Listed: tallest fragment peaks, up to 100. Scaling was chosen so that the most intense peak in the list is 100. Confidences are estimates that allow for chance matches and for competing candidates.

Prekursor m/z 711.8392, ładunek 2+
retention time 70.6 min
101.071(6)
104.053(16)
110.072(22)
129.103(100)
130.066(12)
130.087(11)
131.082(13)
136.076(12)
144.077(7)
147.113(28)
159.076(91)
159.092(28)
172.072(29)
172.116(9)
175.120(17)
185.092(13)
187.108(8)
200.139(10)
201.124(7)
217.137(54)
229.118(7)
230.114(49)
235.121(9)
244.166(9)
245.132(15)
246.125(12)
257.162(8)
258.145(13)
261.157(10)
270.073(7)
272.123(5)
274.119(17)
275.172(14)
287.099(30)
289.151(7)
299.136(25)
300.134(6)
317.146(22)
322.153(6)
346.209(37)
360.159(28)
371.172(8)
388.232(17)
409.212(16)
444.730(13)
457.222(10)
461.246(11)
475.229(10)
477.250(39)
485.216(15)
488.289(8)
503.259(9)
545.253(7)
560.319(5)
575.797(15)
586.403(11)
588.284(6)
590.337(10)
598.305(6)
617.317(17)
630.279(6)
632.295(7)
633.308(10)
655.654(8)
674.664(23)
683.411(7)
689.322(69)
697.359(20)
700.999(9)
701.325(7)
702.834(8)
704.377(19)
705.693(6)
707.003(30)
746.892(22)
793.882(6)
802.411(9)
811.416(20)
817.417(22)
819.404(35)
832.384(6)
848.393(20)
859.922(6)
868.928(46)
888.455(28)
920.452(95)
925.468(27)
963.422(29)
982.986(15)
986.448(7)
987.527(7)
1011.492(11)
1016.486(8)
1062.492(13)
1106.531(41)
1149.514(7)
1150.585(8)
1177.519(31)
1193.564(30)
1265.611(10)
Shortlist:
#1 TGASWTDNIMAQK: confident
Modified residues: none
Molecular formula: C60H95N17O21S
Calculated mass: 1421.6609 Da
Error: +2.1 ppm
Cleavages seen: 11 of 12
Organism: Mus musculus
Measured neutral mass: 1421.664 Da
Order not shown by the fragments: T1-G2
Fragment matches: 101.071 imm Q, 104.053 imm M, 129.103 y1-H2O, 130.087 y1-NH3, 131.082 a2, 147.113 y1, 159.076 b2, 159.092 imm W, 230.114 b3, 257.162 y2-H2O, 258.145 y2-NH3, 275.172 y2, 289.151 a4, 299.136 b4-H2O, 317.146 b4, 346.209 y3, 477.250 y4, 485.216 b5-H2O, 545.253 y9-NH3++, 588.284 y10-H2O++, 590.337 y5, 702.834 precursor-H2O++, 704.377 y6, 819.404 y7, 920.452 y8, 1106.531 y9, 1193.564 y10

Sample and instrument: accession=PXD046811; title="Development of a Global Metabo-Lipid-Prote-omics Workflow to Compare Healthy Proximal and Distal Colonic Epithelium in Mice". The sample was taken from Mus musculus. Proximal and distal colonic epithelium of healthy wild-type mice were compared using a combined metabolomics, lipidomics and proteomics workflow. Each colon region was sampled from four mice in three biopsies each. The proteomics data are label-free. Cleaved with trypsin. The spectra come from Q Exactive HF-X, and fragmentation was by HCD.